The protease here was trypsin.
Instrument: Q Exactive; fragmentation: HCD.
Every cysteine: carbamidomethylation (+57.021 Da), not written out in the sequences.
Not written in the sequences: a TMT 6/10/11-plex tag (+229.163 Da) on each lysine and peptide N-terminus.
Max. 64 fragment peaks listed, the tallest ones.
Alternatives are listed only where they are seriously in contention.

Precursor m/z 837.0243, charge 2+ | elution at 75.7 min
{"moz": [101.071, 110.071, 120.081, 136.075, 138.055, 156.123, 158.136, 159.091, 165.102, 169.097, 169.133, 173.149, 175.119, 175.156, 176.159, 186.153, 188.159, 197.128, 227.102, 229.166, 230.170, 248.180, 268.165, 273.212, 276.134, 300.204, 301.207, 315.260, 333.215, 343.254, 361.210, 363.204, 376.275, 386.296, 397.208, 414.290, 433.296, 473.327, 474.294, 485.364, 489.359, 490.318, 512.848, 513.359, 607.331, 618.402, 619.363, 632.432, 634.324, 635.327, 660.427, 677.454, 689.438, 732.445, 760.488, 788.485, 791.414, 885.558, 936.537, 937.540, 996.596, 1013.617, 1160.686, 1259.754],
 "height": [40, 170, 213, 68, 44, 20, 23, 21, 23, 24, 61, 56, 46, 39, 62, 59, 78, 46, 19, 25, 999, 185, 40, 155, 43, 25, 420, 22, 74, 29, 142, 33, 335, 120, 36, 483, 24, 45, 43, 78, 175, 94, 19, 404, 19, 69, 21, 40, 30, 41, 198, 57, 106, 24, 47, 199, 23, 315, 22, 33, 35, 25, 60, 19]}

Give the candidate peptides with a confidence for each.
ALVFQPVAELK
Certainty: secure

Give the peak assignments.
376.275: y1; 489.359: y2; 618.402: y3; 689.438: y4; 885.558: y6; 1013.617: y7; 1160.686: y8; 1259.754: y9; 301.207: b1; 414.290: b2; 513.359: b3; 660.427: b4; 788.485: b5; 996.596: y7-17; 273.212: a1; 386.296: a2; 485.364: a3; 632.432: a4; 760.488: a5; 169.133: int. PV-28; 197.128: int. PV; 268.165: int. PVA; 276.134: int. FQ; 397.208: int. PVAE; 101.071: immonium Q; 120.081: immonium F; 230.170: cleaved tag

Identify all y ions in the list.
y1, y2, y3, y4, y6, y7, y8 and y9.

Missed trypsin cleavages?
There are none.